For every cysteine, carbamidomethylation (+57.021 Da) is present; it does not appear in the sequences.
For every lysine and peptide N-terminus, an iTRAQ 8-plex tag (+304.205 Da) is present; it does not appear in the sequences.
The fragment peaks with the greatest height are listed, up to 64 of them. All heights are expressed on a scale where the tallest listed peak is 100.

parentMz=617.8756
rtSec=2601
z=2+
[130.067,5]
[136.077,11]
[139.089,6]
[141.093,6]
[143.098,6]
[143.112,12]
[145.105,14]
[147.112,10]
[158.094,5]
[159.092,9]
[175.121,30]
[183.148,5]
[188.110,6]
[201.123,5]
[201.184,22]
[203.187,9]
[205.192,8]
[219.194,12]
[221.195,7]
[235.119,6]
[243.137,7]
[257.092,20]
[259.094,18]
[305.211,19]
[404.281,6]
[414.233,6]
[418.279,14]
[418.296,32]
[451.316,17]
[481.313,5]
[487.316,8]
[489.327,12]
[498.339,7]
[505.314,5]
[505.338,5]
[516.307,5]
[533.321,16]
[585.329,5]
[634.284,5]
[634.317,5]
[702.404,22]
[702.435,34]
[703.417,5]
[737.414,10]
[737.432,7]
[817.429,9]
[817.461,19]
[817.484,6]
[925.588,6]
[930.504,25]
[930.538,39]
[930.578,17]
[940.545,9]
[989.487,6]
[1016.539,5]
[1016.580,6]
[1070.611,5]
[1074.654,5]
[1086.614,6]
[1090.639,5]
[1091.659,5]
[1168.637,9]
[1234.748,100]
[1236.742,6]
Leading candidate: LDGFPLLR
ID confidence: very strong, 98%
Mods: only the fixed ones; Molecular formula: C51[13C]7H95N14[15N]O14; Theoretical neutral mass: 1233.7388 Da; Bond coverage: 4 of 7; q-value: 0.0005; Source protein: U2A'/phosphoprotein 32 family A C-terminal domain-containing protein (SNRPA1, A0ABI7WF99); Residues whose order the peaks leave open: G3-F4, P5-L7
Peaks accounted for: 1234.748 precursor, 702.435 y6, 418.296 b1, 175.121 y1, 305.211 tag ion, 817.461 y7, 533.321 b2, 737.414 b4, 498.339 y4, 505.338 a2, 158.094 y1-NH3, 481.313 y4-NH3

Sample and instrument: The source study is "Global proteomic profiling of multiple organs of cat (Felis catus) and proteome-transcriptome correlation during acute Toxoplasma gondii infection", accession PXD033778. Species sampled: Felis catus. Sample details: time: 7 days post-infection. Peptides were produced with trypsin as the protease. Spectra were acquired on TripleTOF 5600.